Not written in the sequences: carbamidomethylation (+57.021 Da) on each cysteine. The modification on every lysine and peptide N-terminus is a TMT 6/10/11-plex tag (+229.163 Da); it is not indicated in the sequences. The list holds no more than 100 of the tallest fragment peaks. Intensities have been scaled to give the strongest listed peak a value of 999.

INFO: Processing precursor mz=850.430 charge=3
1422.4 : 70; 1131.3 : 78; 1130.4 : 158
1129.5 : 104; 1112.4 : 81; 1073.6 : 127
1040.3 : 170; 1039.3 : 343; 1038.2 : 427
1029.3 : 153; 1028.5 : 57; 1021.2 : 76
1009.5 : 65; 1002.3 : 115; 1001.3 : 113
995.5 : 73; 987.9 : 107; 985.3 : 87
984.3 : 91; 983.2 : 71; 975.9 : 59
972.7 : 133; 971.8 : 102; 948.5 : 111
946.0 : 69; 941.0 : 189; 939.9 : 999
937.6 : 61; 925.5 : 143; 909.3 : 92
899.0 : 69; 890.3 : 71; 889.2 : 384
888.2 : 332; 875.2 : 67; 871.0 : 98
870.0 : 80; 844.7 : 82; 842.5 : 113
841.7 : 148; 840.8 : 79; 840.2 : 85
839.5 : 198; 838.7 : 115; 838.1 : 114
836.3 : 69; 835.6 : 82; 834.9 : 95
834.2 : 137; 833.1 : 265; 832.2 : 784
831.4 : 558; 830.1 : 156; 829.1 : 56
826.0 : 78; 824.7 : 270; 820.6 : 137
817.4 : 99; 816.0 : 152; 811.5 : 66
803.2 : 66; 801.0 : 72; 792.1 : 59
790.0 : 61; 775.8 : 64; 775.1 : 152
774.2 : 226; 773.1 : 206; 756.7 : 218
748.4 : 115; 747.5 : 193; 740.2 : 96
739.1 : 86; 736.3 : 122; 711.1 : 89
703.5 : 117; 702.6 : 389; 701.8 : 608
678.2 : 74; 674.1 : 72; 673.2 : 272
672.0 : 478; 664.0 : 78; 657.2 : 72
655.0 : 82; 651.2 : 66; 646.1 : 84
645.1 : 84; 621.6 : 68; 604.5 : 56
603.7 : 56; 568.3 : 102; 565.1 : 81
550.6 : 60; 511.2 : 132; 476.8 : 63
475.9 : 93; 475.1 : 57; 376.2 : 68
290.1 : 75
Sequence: FTLSCAEPATLQLDTPVADDR
How sure: very strong
Formula: C107[13C]4H178N27[15N]O38S
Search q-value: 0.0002
Measured neutral mass: 2548.268 Da
Fragment annotation:
- 939.9: b15++
- 701.8: b11-H2O++
- 831.4: b13++
- 672.0: y6
- 1038.2: b7
- 889.2: b14++
- 1039.3: b7 13C
- 888.2: y8
- 673.2: y6 13C
- 773.1: y7
- 1130.4: b19++
- 820.6: y15++
- 838.1: b5
- 1001.3: y9
- 987.9: b16++
- 1129.5: y10
- 475.9: y4
- 909.3: b6
- 984.3: y9-NH3
- 711.1: b11++
- 645.1: b10-H2O++
- 655.0: y6-NH3
- 565.1: y10++
- 678.2: b4
- 983.2: y9-H2O
- 621.6: y11++

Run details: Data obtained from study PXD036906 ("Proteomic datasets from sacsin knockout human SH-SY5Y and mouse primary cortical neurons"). Biological source: Mus musculus. Digestion protease: trypsin. Peptide fragmentation: CID. Fragment masses are of low resolution, good to about 0.5 m/z.